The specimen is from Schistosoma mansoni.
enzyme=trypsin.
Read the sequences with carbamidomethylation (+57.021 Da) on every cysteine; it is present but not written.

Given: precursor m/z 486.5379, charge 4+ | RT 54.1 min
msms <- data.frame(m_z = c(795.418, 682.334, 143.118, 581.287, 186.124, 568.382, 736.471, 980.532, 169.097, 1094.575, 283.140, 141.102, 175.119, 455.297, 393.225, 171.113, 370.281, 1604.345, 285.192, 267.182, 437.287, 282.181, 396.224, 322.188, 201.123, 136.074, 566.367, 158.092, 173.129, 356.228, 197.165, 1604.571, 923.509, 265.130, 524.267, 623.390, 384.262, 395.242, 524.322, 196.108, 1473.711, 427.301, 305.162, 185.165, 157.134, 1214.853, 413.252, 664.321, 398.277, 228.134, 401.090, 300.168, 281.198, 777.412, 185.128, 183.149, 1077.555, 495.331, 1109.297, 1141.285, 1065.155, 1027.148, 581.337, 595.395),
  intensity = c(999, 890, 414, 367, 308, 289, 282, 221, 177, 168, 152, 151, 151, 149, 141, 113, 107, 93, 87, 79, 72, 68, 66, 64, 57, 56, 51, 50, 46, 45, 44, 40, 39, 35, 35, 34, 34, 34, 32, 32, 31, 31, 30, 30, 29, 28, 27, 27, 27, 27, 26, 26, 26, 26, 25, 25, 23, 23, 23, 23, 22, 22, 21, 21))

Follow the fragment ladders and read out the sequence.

A precursor at m/z 486.5379 with charge 4+ means a neutral mass of 1942.122 Da.

From the C-terminus, the y series, with water plus one proton (19.018) as its origin:
y1 175.119: +156.101 = R
y2 322.188: +147.069 = F
y3 393.225: +71.037 = A
y4 524.267: +131.042 = M
y5 581.287: +57.020 = G
y6 682.334: +101.047 = T
y7 795.418: +113.084 = L/I
y8 923.509: +128.091 = K
y9 980.532: +57.023 = G
y10 1094.575: +114.043 = N
Between the last y ion and the whole peptide (MH+): 848.55 = a gap, left open

b series, read from the N-terminus, beginning at a proton (1.007):
b2 171.113: +170.106 = a gap that fits A + V, or G + L/I (order open)
b3 228.134: +57.021 = G
b4 356.228: +128.094 = K
b5 455.297: +99.069 = V
b6 568.382: +113.085 = L/I
b8 736.471: +168.089 = a gap that fits A + P (order open)

Across the two ladders, b 736.471 to the complement of y 1094.575: 113.09 = L/I

The steps fix (170.106 Da)GKVL(168.089 Da)LNGKLTGMAFR, where a mass stands for residues that they leave open. Each L may be isoleucine.

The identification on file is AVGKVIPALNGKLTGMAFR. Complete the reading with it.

The gap of 170.106 is AV, calculated 170.106.
The gap of 168.089 is PA, calculated 168.090.
Calculated mass 1942.119 Da; observed 1942.122 Da.

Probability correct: 99%
Peak assignments:
- y1 +R, 175.119
- y2 +F, 322.188
- y3 +A, 393.225
- y4 +M, 524.267
- y5 +G, 581.287
- y6 +T, 682.334
- y7 +L, 795.418
- y8 +K, 923.509
- y9 +G, 980.532
- y10 +N, 1094.575
- b2 +AV, 171.113
- b3 +G, 228.134
- b4 +K, 356.228
- b5 +V, 455.297
- b6 +I, 568.382
- b8 +PA, 736.471
- y1-NH3, 158.092
- y2-NH3, 305.162
- y6-H2O, 664.321
- y7-H2O, 777.412
- y10-NH3, 1077.555
- b5-H2O, 437.287
- a2, 143.118
- a5, 427.301
- internal PA-CO, 141.102
- internal AL-CO, 157.134
- internal PA, 169.097
- internal AL, 185.128
- internal GK, 186.124
- internal IPA, 282.181
- internal VGK, 285.192
- internal NGK, 300.168
- internal VGKV, 384.262
- internal PALN, 396.224
- internal GKVI, 398.277
- internal LNGK, 413.252
- internal PALNGK, 581.337